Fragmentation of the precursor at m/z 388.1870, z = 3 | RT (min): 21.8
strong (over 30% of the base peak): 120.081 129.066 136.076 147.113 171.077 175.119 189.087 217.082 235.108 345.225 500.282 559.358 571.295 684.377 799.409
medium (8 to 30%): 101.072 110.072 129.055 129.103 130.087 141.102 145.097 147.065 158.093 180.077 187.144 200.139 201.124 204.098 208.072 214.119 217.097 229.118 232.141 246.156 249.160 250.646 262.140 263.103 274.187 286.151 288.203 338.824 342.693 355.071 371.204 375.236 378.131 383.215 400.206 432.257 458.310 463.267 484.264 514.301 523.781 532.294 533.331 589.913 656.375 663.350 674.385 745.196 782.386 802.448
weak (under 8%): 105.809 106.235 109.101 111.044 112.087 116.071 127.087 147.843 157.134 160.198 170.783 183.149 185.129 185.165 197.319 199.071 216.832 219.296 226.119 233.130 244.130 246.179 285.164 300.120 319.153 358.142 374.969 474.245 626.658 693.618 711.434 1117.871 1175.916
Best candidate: TDFDLSTHAR
Estimated confidence: almost certain, 99%
Modified residues: none | Chemical formula: C49H75N15O18 | Precursor mass error: -2.0 ppm | Intensity explained: 36% | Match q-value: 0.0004 | Source protein: Glycine--tRNA ligase (glyQS, P9WFV7) | Protein positions: 292-301 | Taxon: Mycobacterium tuberculosis | Observed mass: 1161.539 Da | Stretches of unproven order: T1-D2
Ions assigned: 110.072 (immonium H), 112.087 (immonium R-17), 120.081 (immonium F), 158.093 (y1-17), 175.119 (y1), 189.087 (a2), 199.071 (b2-18), 217.082 (b2), 246.156 (y2), 286.151 (y5^2), 342.693 (y6^2), 378.131 (int(DFD)), 383.215 (y3), 400.206 (y7^2), 484.264 (y4), 571.295 (y5), 684.377 (y6), 782.386 (y7-17), 799.409 (y7)

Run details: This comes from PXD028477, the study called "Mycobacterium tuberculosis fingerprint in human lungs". Organisms in this study: Homo sapiens and Mycobacterium tuberculosis H37Rv. Sample conditions: material: exhaled breath condensate; extract: total protein, trypsin digest. The protein sample was treated with trypsin for digestion. Which instrument? Q Exactive HF-X.